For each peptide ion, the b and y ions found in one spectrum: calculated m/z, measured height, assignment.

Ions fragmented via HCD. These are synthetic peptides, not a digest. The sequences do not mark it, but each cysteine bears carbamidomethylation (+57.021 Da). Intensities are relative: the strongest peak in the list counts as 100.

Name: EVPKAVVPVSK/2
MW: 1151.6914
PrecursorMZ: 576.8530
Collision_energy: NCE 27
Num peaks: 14
147.113 2 y1
229.118 4 b2
234.145 7 y2
414.271 4 y8++
430.266 9 y4
462.797 100 y9++
512.332 4 y10++
529.334 3 y5
628.403 4 y6
699.440 15 y7
723.440 2 b7
827.535 3 y8
919.561 1 b9
924.588 13 y9

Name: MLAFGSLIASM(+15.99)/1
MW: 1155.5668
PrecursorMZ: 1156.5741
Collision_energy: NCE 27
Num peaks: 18
166.053 7 y1
245.132 6 b2
253.085 24 y2
316.169 18 b3
324.122 28 y3
437.206 29 y4
463.237 10 b4
520.259 11 b5
550.291 17 y5
607.291 41 b6
637.323 7 y6
694.344 14 y7
720.375 100 b7
833.459 57 b8
841.412 22 y8
904.496 24 b9
912.450 11 y9
991.528 7 b10

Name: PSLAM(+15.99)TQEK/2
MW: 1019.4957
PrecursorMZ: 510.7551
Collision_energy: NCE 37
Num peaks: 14
147.113 19 y1
185.092 100 b2
276.155 21 y2
298.176 21 b3
362.171 2 y6++
369.213 15 b4
404.214 22 y3
505.262 54 y4
516.249 8 b5
617.296 4 b6
652.297 31 y5
723.334 67 y6
836.418 44 y7
923.450 85 y8

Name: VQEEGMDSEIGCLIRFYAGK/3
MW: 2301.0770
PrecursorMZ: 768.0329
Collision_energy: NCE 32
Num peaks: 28
147.113 10 y1
204.134 29 y2
228.134 100 b2
275.171 23 y3
357.177 20 b3
438.235 8 y4
486.219 4 b4
564.305 2 y9++
585.303 12 y5
592.816 13 y10++
649.358 18 y11++
713.879 9 y12++
741.404 23 y6
757.395 34 y13++
814.909 42 y14++
854.488 11 y7
880.429 13 y15++
908.940 56 y16++
967.572 11 y8
973.461 37 y17++
1037.982 83 y18++
1102.012 3 y19++
1127.603 9 y9
1184.625 44 y10
1297.708 16 y11
1426.751 4 y12
1513.783 4 y13
1628.810 1 y14

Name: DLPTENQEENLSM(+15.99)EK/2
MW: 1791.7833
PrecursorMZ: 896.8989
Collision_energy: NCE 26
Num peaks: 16
229.118 2 b2
276.155 1 y2
423.191 2 y3
510.223 7 y4
623.307 2 y5
737.350 3 y6
782.843 100 y13++
839.385 1 y14++
866.392 4 y7
995.435 5 y8
1123.494 3 y9
1237.536 6 y10
1283.575 1 b11
1366.579 2 y11
1467.627 2 y12
1564.680 2 y13

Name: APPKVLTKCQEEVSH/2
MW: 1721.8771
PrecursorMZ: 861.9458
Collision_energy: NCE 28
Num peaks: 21
156.077 58 y1
169.097 46 b2
243.109 61 y2
342.177 19 y3
394.245 18 b4
493.313 24 b5
606.397 32 b6
707.445 13 b7
740.895 20 b13++
777.901 36 y13++
784.411 33 b14++
826.427 100 y14++
888.352 32 y7
1016.447 17 y8
1117.494 35 y9
1230.578 39 y10
1329.647 22 y11
1381.714 18 b12
1480.783 26 b13
1554.794 54 y13
1567.815 18 b14